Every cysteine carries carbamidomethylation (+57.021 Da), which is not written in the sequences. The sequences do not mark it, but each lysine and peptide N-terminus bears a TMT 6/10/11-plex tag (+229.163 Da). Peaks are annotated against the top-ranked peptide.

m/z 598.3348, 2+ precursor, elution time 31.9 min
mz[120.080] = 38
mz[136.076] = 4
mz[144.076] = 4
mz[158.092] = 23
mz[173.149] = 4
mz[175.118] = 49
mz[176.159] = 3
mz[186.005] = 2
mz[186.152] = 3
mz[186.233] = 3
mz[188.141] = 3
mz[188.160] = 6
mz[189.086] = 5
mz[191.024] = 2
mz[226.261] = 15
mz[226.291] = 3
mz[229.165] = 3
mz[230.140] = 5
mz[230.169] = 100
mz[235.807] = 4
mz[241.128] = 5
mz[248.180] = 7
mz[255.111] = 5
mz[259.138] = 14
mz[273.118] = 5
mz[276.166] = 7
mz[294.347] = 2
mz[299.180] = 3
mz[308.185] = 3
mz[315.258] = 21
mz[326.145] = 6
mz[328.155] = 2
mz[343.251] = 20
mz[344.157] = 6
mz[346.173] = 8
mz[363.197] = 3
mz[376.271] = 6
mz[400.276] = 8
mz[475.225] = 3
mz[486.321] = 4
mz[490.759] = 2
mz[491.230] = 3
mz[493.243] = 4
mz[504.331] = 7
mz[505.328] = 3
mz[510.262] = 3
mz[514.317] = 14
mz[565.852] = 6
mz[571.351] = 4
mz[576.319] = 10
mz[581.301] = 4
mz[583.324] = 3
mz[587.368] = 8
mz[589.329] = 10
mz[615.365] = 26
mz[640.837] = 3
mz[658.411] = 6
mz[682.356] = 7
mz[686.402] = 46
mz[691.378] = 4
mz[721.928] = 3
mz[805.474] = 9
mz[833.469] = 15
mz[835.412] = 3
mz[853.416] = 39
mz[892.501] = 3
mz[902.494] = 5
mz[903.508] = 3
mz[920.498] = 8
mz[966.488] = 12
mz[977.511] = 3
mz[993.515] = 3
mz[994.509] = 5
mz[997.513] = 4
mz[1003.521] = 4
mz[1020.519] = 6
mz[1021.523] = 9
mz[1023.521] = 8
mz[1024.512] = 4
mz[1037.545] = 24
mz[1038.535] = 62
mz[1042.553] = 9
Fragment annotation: 175.118 (y1 +R); 276.166 (y2 +T); 363.197 (y3 +S); 510.262 (y4 +F); 581.301 (y5 +A); 682.356 (y6 +T); 853.416 (y8 +GN); 343.251 (b1 +I); 400.276 (b2 +G); 514.317 (b3 +N); 615.365 (b4 +T); 686.402 (b5 +A); 833.469 (b6 +F); 920.498 (b7 +S); 158.092 (y1-NH3); 259.138 (y2-NH3); 346.173 (y3-NH3); 493.243 (y4-NH3); 835.412 (y8-H2O); 902.494 (b7-H2O); 315.258 (a1); 486.321 (a3); 587.368 (a4); 658.411 (a5); 805.474 (a6); 892.501 (a7); 589.329 (precursor-H2O++); 189.086 (ST internal); 273.118 (GNT internal); 344.157 (GNTA internal); 120.080 (imm(F)); 230.169 (tag ion)
Best candidate: IGNTAFSTR
Confidence: 99%
Close rivals: none close
Formula: C49[13C]4H87N14[15N]O16 | Calculated monoisotopic mass: 1194.6560 Da | Precursor error: -0.8 ppm | Matched intensity: 62% | Cleavages seen: 8 of 8 | From protein: Peptide-N(4)-(N-acetyl-beta-glucosaminyl)asparagine amidase (NGLY1, Q96IV0) | Protein positions: 56-64 | Precursor neutral mass: 1194.655 Da | Order not fixed by the main ion series: none

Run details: The sample was prepared from Homo sapiens. Experimental condition: strain: SaOS-2; material: osteosarcoma cells; tmt mix: MST4 overexpression and empty vector control, three replicates each. Cleaved with trypsin. Instrument and fragmentation method: Orbitrap Fusion, HCD.